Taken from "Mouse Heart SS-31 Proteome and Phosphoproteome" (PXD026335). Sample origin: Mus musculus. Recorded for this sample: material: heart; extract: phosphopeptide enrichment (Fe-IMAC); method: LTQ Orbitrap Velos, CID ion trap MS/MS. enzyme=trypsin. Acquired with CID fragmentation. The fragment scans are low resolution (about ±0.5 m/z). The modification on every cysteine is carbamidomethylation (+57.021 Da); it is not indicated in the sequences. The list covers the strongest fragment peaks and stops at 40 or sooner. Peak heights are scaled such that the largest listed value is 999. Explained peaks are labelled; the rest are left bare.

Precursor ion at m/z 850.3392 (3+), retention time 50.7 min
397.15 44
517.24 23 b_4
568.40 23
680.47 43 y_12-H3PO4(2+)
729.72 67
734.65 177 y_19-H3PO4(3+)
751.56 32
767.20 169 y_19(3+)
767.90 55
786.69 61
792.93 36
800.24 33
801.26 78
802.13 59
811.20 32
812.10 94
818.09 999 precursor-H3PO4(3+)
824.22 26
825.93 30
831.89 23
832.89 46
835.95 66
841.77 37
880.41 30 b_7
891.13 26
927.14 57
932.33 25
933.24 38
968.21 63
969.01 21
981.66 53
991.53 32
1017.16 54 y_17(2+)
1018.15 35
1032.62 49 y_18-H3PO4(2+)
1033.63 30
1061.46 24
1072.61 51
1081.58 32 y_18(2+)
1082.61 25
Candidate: SYHEAYEPDYGGGYS[Phospho]PSYDRR
Estimated confidence: very likely, 95%
Formula: C109H146N29O41P | Calculated mass: 2547.9969 Da | Cleavages seen: 4 of 20 | Taxon: Mus musculus